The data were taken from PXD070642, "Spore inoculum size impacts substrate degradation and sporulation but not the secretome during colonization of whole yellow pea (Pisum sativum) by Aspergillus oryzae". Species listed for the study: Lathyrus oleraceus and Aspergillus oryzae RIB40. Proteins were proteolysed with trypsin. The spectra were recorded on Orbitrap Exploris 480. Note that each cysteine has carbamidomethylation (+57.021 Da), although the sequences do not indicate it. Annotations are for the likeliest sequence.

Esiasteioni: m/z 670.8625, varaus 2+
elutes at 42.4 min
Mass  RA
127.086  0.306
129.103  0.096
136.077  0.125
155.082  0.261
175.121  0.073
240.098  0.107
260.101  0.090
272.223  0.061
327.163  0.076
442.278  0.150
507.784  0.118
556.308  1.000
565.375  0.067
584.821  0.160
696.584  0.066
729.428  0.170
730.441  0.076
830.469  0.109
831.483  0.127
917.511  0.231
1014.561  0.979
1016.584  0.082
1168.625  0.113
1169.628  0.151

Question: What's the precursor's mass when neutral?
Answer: The calculation (m/z − 1.00728) × 2 returns 1339.710 Da.

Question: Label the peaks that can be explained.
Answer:
- 175.121: y(1) +R
- 442.278: y(4) +GPL
- 729.428: y(7) +SSL
- 830.469: y(8) +T
- 917.511: y(9) +S
- 1014.561: y(10) +P
- 507.784: y(10)^2
- 556.308: y(11)^2 +P
- 1168.625: y(12) +G
- 584.821: y(12)^2
- 327.163: b(4)
- 155.082: b(2)-H2O
- 1169.628: y(12)+i

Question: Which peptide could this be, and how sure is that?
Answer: ATGPPSTSSLGPLR
Posterior probability: 99%

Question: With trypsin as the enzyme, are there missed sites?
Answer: No site was missed.